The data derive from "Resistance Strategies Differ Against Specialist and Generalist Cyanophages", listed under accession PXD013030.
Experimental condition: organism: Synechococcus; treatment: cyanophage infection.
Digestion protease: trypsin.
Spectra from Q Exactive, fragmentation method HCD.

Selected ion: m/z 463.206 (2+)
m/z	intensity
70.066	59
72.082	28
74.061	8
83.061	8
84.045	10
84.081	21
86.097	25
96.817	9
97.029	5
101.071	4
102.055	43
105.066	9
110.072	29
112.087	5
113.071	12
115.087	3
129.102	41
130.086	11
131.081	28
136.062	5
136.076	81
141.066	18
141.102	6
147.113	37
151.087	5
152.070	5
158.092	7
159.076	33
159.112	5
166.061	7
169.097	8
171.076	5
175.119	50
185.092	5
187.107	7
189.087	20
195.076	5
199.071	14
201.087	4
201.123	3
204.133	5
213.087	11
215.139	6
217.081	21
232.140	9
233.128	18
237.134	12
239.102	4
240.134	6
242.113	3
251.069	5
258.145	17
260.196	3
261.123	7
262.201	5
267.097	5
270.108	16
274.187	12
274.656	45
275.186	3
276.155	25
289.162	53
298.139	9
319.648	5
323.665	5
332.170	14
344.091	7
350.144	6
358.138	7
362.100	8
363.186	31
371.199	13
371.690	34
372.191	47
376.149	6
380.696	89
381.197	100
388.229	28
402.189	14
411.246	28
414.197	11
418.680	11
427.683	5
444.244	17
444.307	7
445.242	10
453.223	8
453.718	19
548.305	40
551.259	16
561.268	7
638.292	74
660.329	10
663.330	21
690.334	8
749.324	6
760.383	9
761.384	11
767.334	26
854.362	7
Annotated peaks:
  638.292 y6
  289.162 y3
  175.119 y1
  102.055 immonium E
  159.076 b2
  131.081 a2
  72.082 immonium V
  388.229 y4
  767.334 y7
  141.066 b2-H2O
  270.108 b3-H2O
  551.259 y5
  371.199 y4-NH3
  418.680 y8-H2O++
  84.045 immonium E-H2O
  232.140 y2
  158.092 y1-NH3
  854.362 y8
  749.324 y7-H2O
  112.087 immonium R-NH3
  319.648 y6++
  427.683 y8++
Proposed sequence: ASESM[Dioxidation]VGGR
Assignment confidence: probable, 90%
Mods: dioxidation on M5 | Share of listed intensity explained: 28% | Cleavages seen: 8 of 8 | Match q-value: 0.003 | Observed mass: 924.397 Da